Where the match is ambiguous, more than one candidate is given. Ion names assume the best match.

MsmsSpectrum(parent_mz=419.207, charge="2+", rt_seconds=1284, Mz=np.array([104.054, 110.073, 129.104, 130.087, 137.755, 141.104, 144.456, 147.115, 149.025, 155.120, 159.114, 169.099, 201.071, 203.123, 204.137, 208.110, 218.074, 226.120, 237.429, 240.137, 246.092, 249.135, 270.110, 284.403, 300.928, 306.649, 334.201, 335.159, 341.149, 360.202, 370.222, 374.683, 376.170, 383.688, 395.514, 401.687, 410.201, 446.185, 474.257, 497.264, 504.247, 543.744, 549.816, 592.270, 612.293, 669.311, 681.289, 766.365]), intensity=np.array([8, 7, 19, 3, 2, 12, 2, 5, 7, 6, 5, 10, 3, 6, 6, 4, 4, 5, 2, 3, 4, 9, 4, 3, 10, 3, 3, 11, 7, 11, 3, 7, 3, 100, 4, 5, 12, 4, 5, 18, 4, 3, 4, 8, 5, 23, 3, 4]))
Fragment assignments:
110.073 → H immonium
141.104 → a2
169.099 → b2
208.110 → b3-H2O
226.120 → b3
249.135 → y5++
270.110 → int PGD
306.649 → y6++
335.159 → y7++
341.149 → b4
360.202 → y4
374.683 → y8-H2O++
383.688 → y8++
410.201 → p-H2O++
497.264 → y5
612.293 → y6
669.311 → y7
766.365 → y8
Top hit: APGDHGAGR
Estimated probability: 0.99
Modified residues: none
Calculated monoisotopic mass: 836.3889 Da
Share of listed intensity explained: 63%
Backbone bonds with an ion: 5 of 8
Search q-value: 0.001
Protein match: Small ribosomal subunit protein uS4 (rpsD, A0AB35G0T1)
Residues: 32-40
Taxon: Leuconostoc gelidum
Neutral mass: 836.399 Da
Termini: one end was not made by the enzyme

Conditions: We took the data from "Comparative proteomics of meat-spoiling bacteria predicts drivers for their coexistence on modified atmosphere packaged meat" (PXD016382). Sample details: material: bacterial cells; medium: meat simulation medium; time: exponential growth phase. Proteins were proteolysed with trypsin. The mass spectrometer used was Q Exactive HF-X, with HCD as the fragmentation method.